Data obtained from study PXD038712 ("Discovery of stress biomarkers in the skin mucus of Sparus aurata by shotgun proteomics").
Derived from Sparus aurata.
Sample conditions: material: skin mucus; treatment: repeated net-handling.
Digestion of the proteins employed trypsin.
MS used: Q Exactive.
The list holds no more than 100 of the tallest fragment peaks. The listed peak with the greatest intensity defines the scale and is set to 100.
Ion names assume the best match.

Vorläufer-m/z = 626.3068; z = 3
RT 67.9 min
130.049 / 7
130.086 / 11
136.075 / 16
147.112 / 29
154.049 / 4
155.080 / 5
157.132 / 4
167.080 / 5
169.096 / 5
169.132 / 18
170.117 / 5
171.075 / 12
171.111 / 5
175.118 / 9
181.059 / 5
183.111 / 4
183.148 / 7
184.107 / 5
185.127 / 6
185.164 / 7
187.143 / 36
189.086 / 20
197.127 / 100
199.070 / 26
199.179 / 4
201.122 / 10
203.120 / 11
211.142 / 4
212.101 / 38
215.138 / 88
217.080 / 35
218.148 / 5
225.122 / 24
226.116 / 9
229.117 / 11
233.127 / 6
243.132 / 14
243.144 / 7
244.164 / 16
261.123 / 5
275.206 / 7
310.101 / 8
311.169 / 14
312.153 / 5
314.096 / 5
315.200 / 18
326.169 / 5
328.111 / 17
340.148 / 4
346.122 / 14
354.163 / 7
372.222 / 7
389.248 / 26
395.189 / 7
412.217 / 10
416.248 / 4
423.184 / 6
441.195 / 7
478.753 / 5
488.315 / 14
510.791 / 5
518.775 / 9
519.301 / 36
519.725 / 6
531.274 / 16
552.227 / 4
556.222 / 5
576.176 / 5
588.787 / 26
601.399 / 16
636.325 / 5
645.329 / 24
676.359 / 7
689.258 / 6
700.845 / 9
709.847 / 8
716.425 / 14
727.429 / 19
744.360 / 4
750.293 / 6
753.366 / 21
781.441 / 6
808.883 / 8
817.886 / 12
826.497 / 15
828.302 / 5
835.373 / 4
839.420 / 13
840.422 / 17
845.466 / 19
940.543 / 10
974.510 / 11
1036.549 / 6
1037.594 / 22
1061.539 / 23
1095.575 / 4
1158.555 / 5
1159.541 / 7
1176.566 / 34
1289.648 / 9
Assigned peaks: y1-NH3 at 130.086, y1 at 147.112, a2 at 215.138, b2-H2O at 225.122, b2 at 243.132, y2 at 275.206, int ESE-H2O at 328.111, int ESE at 346.122, b3-H2O at 354.163, y3-NH3 at 372.222, y3 at 389.248, b4-H2O at 441.195, y8-H2O^2+ at 478.753, y4 at 488.315, y9^2+ at 531.274, y10^2+ at 588.787, y5 at 601.399, y11-H2O^2+ at 636.325, y11^2+ at 645.329, y12-H2O^2+ at 700.845, y12^2+ at 709.847, y6 at 716.425, y13-H2O^2+ at 744.360, y13^2+ at 753.366, y14-H2O^2+ at 808.883, y14^2+ at 817.886, y7 at 845.466, y8 at 974.510, y9 at 1061.539, y10-H2O at 1158.555, y10-NH3 at 1159.541, y10 at 1176.566, y11 at 1289.648
Leading candidate: EIESEIDSEEDLVNKK
Reliability: 0.99
Close rivals: nothing close
Modifications: none
Molecular formula: C78H129N19O34
Precursor mass error: +1.9 ppm
Share of listed intensity explained: 41%
Cleavages seen: 14 of 15
Taxon: Sparus aurata
Residues the ladder does not order: E1-I2
Probable second peptide in the scan: TIPNVTPLTPAK (2+), giving y2 at 218.148, y3 at 315.200, y4 at 416.248, y7 at 727.429, y8 at 826.497, y9 at 940.543, y10 at 1037.594